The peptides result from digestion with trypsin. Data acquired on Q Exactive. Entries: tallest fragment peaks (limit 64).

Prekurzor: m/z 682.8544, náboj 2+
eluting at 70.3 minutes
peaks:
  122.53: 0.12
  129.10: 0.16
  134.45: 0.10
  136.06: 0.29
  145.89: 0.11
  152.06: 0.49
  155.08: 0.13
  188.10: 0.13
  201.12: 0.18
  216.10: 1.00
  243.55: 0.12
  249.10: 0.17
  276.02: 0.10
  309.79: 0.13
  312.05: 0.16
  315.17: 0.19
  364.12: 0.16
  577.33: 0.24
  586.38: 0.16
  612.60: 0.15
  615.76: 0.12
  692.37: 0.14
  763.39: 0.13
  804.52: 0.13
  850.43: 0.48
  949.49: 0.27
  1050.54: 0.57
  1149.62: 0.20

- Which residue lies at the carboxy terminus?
  It is arginine (R).

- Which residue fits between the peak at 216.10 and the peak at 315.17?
  Gap: 99.07 | Match: valine (V) | Residue mass: 99.07

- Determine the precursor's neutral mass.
  1363.694 Da, obtained as 2 × (m/z − 1.00728).

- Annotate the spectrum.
  577.33 -> y5, 692.37 -> y6 +D, 763.39 -> y7 +A, 850.43 -> y8 +S, 949.49 -> y9 +V, 1050.54 -> y10 +T, 1149.62 -> y11 +V, 216.10 -> b2 +TN, 315.17 -> b3 +V, 188.10 -> a2, 201.12 -> int VT

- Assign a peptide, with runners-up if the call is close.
  TNVTVSADVTTTR (0.99)